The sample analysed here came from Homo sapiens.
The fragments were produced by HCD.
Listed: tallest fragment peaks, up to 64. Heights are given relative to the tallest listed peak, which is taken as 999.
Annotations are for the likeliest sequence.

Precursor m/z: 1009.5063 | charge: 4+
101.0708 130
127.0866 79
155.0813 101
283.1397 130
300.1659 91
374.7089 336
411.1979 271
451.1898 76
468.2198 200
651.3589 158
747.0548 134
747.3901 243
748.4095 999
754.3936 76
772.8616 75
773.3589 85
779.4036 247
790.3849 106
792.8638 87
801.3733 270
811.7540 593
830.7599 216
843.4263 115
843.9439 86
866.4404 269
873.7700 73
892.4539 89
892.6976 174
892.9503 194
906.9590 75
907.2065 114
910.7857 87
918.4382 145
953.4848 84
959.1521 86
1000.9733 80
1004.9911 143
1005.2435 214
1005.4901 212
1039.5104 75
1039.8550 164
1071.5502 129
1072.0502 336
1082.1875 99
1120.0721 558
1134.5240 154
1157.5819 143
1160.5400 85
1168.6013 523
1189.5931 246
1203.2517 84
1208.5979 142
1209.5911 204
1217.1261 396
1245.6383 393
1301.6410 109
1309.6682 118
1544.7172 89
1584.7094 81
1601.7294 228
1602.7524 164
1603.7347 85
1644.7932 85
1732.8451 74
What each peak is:
101.0708: Q immonium
127.0866: a2
155.0813: b2
283.1397: b3
374.7089: y7(2+)
411.1979: b4
451.1898: b5-17
468.2198: b5
651.3589: y6
747.0548: y22(3+)
747.3901: y22(3+) isotope
748.4095: y7
773.3589: b8-17
779.4036: y23(3+)
790.3849: b8
811.7540: y24(3+)
830.7599: y25(3+)
866.4404: y17(2+)
918.4382: b9
1004.9911: p-17(4+)
1005.2435: p-17(4+) isotope
1005.4901: p-17(4+) 2nd isotope
1039.5104: y31(3+)
1071.5502: y21(2+)
1072.0502: y21(2+) isotope
1120.0721: y22(2+)
1160.5400: b12
1168.6013: y23(2+)
1189.5931: y35(3+)
1208.5979: y36(3+)
1217.1261: y24(2+)
1245.6383: y25(2+)
1309.6682: y26(2+)
1544.7172: b15
1584.7094: b16-17
1601.7294: b16
Best hit: GPQQGPPQQGGQQQQGPPPPQGKPQGPPQQGGHPPPPQGR picked at isotope +1 (0.90)
Modified residues: none
Formula: C173H265N59O54
Monoisotopic mass: 4032.9804 Da
Bond coverage: 16 of 39
Protein: Salivary acidic proline-rich phosphoprotein 1/2 (PRH1, P02810)
Residues the ladder does not order: G1-P2, P6-Q8, G10-Q12, P20-K23, P24-H33, P35-R40